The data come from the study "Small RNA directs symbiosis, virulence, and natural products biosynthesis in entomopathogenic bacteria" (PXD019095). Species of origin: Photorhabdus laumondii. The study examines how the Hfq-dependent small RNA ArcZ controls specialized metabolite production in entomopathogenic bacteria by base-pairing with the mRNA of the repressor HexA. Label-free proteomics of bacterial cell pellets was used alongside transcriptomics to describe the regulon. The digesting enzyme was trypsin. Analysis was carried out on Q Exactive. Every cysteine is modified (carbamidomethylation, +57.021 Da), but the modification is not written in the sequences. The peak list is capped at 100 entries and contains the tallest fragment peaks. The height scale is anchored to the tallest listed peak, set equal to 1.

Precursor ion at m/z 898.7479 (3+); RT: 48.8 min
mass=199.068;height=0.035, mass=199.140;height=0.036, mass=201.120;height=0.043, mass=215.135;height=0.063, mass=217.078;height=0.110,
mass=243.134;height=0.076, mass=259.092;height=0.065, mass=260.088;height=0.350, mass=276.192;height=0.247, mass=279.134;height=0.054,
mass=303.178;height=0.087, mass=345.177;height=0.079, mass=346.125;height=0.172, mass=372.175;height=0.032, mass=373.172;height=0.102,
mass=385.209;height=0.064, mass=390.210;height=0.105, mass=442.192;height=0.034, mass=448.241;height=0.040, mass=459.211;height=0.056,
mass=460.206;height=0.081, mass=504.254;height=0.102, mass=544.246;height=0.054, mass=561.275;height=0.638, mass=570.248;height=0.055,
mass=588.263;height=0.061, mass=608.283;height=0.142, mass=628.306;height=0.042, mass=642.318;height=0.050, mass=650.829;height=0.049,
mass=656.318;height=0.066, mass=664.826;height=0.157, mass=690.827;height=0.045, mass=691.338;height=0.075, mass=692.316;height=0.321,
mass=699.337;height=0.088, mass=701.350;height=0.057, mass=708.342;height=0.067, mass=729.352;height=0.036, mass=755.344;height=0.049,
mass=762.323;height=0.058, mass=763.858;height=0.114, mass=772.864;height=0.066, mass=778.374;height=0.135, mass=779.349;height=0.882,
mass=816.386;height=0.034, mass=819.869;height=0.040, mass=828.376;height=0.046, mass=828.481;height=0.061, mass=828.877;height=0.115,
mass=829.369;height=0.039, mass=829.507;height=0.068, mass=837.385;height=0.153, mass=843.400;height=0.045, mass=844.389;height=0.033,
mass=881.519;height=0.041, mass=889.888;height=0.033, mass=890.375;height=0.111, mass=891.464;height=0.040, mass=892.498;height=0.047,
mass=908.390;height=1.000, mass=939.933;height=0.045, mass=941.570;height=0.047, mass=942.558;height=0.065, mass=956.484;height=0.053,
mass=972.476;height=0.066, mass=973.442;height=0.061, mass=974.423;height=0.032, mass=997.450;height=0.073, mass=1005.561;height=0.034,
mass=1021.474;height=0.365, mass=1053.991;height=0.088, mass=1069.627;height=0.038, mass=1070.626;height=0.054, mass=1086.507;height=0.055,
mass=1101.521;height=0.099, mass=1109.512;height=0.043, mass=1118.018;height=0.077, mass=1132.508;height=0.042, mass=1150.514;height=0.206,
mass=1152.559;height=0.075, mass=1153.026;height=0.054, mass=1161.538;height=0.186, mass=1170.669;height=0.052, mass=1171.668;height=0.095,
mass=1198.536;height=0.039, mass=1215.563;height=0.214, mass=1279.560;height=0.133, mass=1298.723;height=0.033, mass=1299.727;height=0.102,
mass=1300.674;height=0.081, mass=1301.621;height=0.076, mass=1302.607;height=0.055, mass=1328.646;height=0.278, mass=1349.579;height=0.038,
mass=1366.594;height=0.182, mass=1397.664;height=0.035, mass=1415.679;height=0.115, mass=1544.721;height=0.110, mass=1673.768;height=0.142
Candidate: SGDLSQLDRENLSEEIESMGNSQR
Match confidence: very high
Could also be: none close
Calculated mass: 2693.2199 Da; Intensity explained: 78%; Bond coverage: 20 of 23; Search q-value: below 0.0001; Protein match: DUF29 family protein (GPY51_22995, A0A6L9JV17); Residues: 22-45; Species: Photorhabdus laumondii
Fragment assignments: y2 +QR = 303.18 | y3 +S = 390.21 | y4 +N = 504.25 | y5 +G = 561.28 | y6 +M = 692.32 | y7 +S = 779.35 | y8 +E = 908.39 | y9 +I = 1021.47 | y10 +E = 1150.51 | y11 +E = 1279.56 | y12 +S = 1366.59 | y16++ = 939.93 | y17++ +D = 997.45 | y18++ +L = 1053.99 | y19++ +Q = 1118.02 | y20++ +S = 1161.54 | b3 +SGD = 260.09 | b4 +L = 373.17 | b5 +S = 460.21 | b6 +Q = 588.26 | b7 +L = 701.35 | b9 +DR = 972.48 | b10 +E = 1101.52 | b11 +N = 1215.56 | b11++ = 608.28 | b12 +L = 1328.65 | b12++ = 664.83 | b13 +S = 1415.68 | b13++ = 708.34 | b14 +E = 1544.72 | b14++ = 772.86 | b15 +E = 1673.77 | b15++ = 837.39 | b21++ = 1153.03 | y5-NH3 = 544.25 | y7-NH3 = 762.32 | y8-H2O = 890.38 | y10-H2O = 1132.51 | y19-NH3++ = 1109.51 | b5-H2O = 442.19 | b6-H2O = 570.25 | b11-NH3 = 1198.54 | b12-NH3++ = 656.32 | b13-H2O = 1397.66 | b13-H2O++ = 699.34 | b14-H2O++ = 763.86 | b15-H2O++ = 828.38 | b15-NH3++ = 828.88 | a4 = 345.18 | int(SE-H2O) = 199.07 | int(LS) = 201.12 | int(EI-CO) = 215.14 | int(SE) = 217.08 | int(EI) = 243.13 | int(EE) = 259.09 | int(SEE) = 346.13 | int(EEI) = 372.18 | int(LSEE) = 459.21 | b15-NH3++ 13C = 829.37